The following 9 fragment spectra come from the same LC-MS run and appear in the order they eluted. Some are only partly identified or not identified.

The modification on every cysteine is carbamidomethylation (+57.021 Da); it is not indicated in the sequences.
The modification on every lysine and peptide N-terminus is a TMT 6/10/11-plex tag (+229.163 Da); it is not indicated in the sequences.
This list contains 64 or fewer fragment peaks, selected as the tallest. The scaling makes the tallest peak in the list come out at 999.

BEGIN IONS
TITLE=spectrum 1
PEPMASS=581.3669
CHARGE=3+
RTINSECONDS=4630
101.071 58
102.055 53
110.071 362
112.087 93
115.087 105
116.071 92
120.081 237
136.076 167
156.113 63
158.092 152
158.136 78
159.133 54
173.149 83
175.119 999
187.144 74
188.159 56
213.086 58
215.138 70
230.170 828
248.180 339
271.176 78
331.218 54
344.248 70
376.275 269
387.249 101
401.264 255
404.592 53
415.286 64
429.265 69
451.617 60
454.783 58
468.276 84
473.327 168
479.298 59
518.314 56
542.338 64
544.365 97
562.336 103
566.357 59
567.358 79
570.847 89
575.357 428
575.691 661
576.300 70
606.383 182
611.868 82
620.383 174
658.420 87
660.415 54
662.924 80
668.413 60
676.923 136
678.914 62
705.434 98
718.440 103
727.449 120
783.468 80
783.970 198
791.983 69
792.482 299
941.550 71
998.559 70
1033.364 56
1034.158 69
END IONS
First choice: RKGPGEGVLTLR isolated at M+1 - high, 99%
Molecular formula: C71[13C]8H139N21[15N]2O20
Matched intensity: 48%
Organism: Mus musculus
Measured neutral mass: 1741.079 Da (M+1 peak)
Fragment annotation: 102.055 Imm-E, 112.087 Imm-R-17, 158.092 y1-17, 175.119 y1, 230.170 cleaved tag, 271.176 y2-17, 542.338 b6^2+, 562.336 b7-17^2+, 570.847 b7^2+, 575.357 p-17^3+, 575.691 p-17^3+ M+1, 611.868 b8-17^2+, 620.383 b8^2+, 658.420 y6, 668.413 b9-17^2+, 676.923 b9^2+, 718.440 b10-18^2+, 727.449 b10^2+, 941.550 y9, 998.559 y10

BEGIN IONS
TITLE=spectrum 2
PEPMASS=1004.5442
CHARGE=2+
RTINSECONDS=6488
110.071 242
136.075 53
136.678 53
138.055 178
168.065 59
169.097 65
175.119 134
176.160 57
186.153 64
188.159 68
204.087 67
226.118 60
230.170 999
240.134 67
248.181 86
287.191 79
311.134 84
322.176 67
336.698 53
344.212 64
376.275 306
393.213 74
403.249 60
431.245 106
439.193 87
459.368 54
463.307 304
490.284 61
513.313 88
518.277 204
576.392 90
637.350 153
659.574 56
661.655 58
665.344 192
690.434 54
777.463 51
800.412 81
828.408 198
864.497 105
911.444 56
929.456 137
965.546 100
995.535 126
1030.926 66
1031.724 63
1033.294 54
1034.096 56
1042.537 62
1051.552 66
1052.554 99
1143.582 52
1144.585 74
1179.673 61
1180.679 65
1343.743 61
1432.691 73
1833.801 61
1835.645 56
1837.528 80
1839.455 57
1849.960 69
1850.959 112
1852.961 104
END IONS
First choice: GGSSFYTLTSSNISK isolated at M+1 - high, 99%
Molecular formula: C83[13C]8H145N19[15N]2O29
Matched intensity: 57%
Organism: Mus musculus
Measured neutral mass: 2007.074 Da (M+1 peak)
Fragment annotation: 136.075 Imm-Y, 230.170 cleaved tag, 287.191 b1, 344.212 b2, 376.275 y1, 403.249 a3, 431.245 b3, 463.307 y2, 490.284 a4, 518.277 b4, 576.392 y3, 637.350 a5, 665.344 b5, 690.434 y4, 777.463 y5, 800.412 a6, 828.408 b6, 864.497 y6, 911.444 b7-18, 929.456 b7, 965.546 y7, 995.535 p-17^2+, 1042.537 b8, 1143.582 b9, 1144.585 b9 M+1, 1179.673 y9, 1180.679 y9 M+1

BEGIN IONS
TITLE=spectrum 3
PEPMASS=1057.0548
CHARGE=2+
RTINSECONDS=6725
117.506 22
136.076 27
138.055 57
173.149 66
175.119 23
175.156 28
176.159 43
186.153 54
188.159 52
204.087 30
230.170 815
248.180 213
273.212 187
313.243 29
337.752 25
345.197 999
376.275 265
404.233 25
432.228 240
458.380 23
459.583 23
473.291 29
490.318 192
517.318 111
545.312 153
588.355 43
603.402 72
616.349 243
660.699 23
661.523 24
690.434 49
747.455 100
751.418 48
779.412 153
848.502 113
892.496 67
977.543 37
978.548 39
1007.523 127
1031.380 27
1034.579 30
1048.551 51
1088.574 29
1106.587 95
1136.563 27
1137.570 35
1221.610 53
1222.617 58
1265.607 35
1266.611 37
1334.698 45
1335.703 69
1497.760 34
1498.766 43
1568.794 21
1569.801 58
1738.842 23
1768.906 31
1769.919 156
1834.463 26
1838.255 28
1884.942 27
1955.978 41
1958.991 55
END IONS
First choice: N(+0.98)SIAYLDEETGSLNK - high, 99%
Molecular formula: C86[13C]8H151N19[15N]2O33
Matched intensity: 77%
Organism: Mus musculus
Measured neutral mass: 2112.095 Da
Fragment annotation: 136.076 Imm-Y, 230.170 cleaved tag, 345.197 b1, 376.275 y1, 404.233 a2, 432.228 b2, 473.291 y2-17, 490.318 y2, 517.318 a3, 545.312 b3, 588.355 a4, 603.402 y3, 616.349 b4, 690.434 y4, 747.455 y5, 751.418 a5, 779.412 b5, 848.502 y6, 892.496 b6, 977.543 y7, 978.548 y7 M+1, 1007.523 b7, 1048.551 p-17^2+, 1088.574 y8-18, 1106.587 y8, 1136.563 b8, 1137.570 b8 M+1, 1221.610 y9, 1222.617 y9 M+1, 1265.607 b9, 1266.611 b9 M+1, 1334.698 y10, 1335.703 y10 M+1, 1497.760 y11, 1498.766 y11 M+1, 1568.794 y12, 1768.906 y14

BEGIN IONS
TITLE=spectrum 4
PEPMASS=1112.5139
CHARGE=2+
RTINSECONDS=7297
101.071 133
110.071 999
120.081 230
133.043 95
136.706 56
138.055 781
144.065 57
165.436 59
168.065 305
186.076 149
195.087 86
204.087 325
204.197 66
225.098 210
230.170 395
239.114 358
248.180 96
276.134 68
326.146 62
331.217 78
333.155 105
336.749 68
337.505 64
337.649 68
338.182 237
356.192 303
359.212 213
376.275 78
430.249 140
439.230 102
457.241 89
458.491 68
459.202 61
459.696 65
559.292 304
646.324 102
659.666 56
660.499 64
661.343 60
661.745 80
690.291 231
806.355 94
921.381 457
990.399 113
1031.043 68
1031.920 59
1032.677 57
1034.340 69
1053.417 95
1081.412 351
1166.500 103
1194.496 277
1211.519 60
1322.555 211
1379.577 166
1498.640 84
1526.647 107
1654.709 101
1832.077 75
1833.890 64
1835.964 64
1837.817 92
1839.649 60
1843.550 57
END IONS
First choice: EAESCDCLQGFQLTHSL - high, 99%
Molecular formula: C90[13C]4H147N24[15N]O33S2
Matched intensity: 63%
Measured neutral mass: 2223.013 Da
Fragment annotation: 101.071 Imm-Q, 110.071 Imm-H, 120.081 Imm-F, 133.043 Imm-C(cam), 225.098 int. HS, 230.170 cleaved tag, 239.114 int. TH, 276.134 int. FQ, 326.146 int. THS, 331.217 a1, 333.155 int. QGF, 338.182 y3-18, 356.192 y3, 359.212 b1, 430.249 b2, 439.230 y4-18, 457.241 y4, 459.202 int. CLQG, 559.292 b3, 646.324 b4, 806.355 b5, 921.381 b6, 1053.417 a7, 1081.412 b7, 1166.500 a8, 1194.496 b8, 1322.555 b9, 1379.577 b10, 1498.640 a11, 1526.647 b11, 1654.709 b12

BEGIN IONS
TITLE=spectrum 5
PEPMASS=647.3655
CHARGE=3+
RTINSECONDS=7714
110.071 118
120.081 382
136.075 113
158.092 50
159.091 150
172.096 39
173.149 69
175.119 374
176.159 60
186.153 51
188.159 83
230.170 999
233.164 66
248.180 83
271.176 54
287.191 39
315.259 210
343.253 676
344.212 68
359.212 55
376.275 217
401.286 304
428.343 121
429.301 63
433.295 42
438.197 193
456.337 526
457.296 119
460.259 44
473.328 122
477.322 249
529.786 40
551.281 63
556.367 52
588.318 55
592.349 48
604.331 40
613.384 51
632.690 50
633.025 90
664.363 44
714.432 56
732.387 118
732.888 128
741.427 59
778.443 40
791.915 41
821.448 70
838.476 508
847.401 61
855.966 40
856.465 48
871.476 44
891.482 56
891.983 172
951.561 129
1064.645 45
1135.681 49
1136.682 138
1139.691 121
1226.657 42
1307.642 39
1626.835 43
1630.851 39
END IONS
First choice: GGLVGTPAPFSIDTK plus a sodium ion in place of a proton (+21.982 Da), site not determined - medium, 75%
Measured neutral mass: 1939.075 Da
Fragment annotation: 120.081 Imm-F, 230.170 cleaved tag, 287.191 b1, 344.212 b2, 376.275 y1, 429.301 a3, 457.296 b3, 477.322 y2, 529.786 y7^2+, 556.367 b4, 613.384 b5, 714.432 b6, 1226.657 y9

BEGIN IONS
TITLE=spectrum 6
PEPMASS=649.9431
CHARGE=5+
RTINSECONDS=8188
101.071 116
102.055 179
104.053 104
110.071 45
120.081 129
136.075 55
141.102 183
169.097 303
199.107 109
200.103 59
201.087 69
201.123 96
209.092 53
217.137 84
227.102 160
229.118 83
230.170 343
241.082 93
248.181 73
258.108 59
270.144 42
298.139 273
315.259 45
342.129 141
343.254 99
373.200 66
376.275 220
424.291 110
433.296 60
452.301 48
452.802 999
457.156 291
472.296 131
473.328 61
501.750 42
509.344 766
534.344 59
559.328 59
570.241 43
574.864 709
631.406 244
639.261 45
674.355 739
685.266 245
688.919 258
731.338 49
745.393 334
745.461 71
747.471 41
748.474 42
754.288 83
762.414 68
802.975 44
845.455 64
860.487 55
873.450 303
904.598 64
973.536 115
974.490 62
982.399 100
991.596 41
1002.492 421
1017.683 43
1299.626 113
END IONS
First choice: IESDAQEPAEPEDDLDIMLGNKK isolated at M+1 - high, 99%
Molecular formula: C131[13C]12H233N30[15N]3O49S
Matched intensity: 87%
Organism: Mus musculus
Measured neutral mass: 3244.679 Da (M+1 peak)
Fragment annotation: 101.071 Imm-Q, 102.055 Imm-E, 104.053 Imm-M, 141.102 int. PA-28, 169.097 int. PA, 199.107 int. EP-28, 200.103 int. AQ, 201.087 int. AE, 201.123 int. DL-28, 209.092 int. EP-18, 227.102 int. EP, 229.118 int. DL, 230.170 cleaved tag, 258.108 int. QE, 298.139 int. EPA, 315.259 a1, 342.129 int. PED, 343.254 b1, 376.275 y1, 424.291 y3^2+, 452.802 y4^2+, 457.156 int. PEDD, 472.296 b2, 509.344 y5^2+, 559.328 b3, 570.241 int. PEDDL, 574.864 y6^2+, 631.406 y7^2+, 639.261 int. PAEPED, 674.355 b4, 685.266 int. PEDDLD, 688.919 y8^2+, 745.393 b5, 745.461 y9^2+, 802.975 y10^2+, 845.455 a6, 860.487 y11^2+, 873.450 b6, 904.598 y4, 973.536 y13^2+, 1002.492 b7, 1017.683 y5, 1299.626 b10

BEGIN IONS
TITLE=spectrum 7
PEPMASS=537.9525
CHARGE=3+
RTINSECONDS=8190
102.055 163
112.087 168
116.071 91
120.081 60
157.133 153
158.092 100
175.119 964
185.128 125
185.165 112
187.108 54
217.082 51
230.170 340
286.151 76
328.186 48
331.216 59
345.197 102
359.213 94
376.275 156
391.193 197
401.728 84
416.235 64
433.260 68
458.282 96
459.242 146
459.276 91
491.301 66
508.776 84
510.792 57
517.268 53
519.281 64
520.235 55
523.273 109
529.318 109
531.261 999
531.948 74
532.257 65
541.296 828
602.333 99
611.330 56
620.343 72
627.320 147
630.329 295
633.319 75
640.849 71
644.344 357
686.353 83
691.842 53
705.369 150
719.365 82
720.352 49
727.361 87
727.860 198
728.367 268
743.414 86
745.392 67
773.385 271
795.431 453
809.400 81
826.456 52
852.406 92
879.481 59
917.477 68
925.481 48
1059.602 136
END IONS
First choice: unidentified
Measured neutral mass: 1610.836 Da

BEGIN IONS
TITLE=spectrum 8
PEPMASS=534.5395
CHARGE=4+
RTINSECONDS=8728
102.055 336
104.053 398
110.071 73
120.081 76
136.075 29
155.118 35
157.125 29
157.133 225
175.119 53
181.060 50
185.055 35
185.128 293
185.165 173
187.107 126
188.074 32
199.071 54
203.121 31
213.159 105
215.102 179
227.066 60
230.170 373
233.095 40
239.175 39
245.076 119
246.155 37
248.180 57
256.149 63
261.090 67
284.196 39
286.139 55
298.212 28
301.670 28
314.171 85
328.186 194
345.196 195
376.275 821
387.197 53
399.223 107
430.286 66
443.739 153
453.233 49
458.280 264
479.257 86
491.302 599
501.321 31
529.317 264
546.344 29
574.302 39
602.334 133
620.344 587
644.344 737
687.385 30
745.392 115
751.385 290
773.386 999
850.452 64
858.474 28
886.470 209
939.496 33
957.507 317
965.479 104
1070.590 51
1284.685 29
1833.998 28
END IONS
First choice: DLADELALVDVMEDK isolated at M+1 - high, 99%
Molecular formula: C87[13C]8H158N18[15N]2O32S
Matched intensity: 88%
Organism: Mus musculus
Measured neutral mass: 2134.129 Da (M+1 peak)
Fragment annotation: 102.055 Imm-E, 104.053 Imm-M, 157.133 int. LA-28, 185.128 int. LA, 185.165 int. LV-28, 187.107 int. VD-28, 213.159 int. LV, 215.102 int. VD, 227.066 int. DE-18, 230.170 cleaved tag, 233.095 int. ME-28, 245.076 int. DE, 246.155 y2^2+, 261.090 int. ME, 284.196 int. ALV, 298.212 int. LAL, 301.670 y3-18^2+, 314.171 int. ELA, 328.186 int. LVD, 345.196 b1, 376.275 y1, 399.223 int. ALVD, 430.286 a2, 458.280 b2, 491.302 y2, 501.321 a3, 529.317 b3, 602.334 y3-18, 620.344 y3, 644.344 b4, 745.392 a5, 751.385 y4, 773.386 b5, 850.452 y5, 858.474 a6, 886.470 b6, 939.496 b7-18, 957.507 b7, 965.479 y6, 1070.590 b8, 1284.685 b10

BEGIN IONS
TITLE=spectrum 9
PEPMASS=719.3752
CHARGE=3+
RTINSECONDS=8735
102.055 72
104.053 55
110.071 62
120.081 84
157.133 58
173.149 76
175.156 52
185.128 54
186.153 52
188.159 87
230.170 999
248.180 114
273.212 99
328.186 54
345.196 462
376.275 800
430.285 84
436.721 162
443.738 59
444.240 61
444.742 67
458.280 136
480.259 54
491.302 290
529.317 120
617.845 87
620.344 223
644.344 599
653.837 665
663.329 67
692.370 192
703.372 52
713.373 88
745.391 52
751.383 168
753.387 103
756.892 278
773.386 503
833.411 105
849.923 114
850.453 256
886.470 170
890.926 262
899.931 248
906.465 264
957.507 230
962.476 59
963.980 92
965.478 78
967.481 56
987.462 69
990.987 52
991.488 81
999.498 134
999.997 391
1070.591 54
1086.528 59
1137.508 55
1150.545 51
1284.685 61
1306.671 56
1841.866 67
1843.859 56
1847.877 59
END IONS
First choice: DLADELALVDVMEDK, carrying a sodium ion in place of a proton (+21.982 Da) at an undetermined site - fairly high, 90%
Organism: Mus musculus
Measured neutral mass: 2155.104 Da
Fragment annotation: 102.055 Imm-E, 104.053 Imm-M, 157.133 int. LA-28, 185.128 int. LA, 230.170 cleaved tag, 345.196 b1, 376.275 y1, 430.285 a2, 458.280 b2, 491.302 y2, 529.317 b3, 620.344 y3, 644.344 b4, 692.370 y10^2+, 713.373 p-18^3+, 745.391 a5, 751.383 y4, 756.892 y11^2+, 773.386 b5, 849.923 y13^2+, 850.453 y5, 886.470 b6, 906.465 y14^2+, 957.507 b7, 987.462 y6, 1070.591 b8, 1086.528 y7, 1306.671 b10

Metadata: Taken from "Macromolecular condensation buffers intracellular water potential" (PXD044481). The analysed material came from Mus musculus. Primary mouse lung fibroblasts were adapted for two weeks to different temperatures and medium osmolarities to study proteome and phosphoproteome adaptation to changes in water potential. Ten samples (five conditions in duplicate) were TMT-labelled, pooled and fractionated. The sample: material: primary lung fibroblasts; tmt channels: control, hypoosmotic, hyperosmotic, low temperature, high temperature (duplicates) mixed in one run. The peptides come from proteins digested with trypsin. Tandem mass spectra were obtained on Q Exactive by means of HCD fragmentation.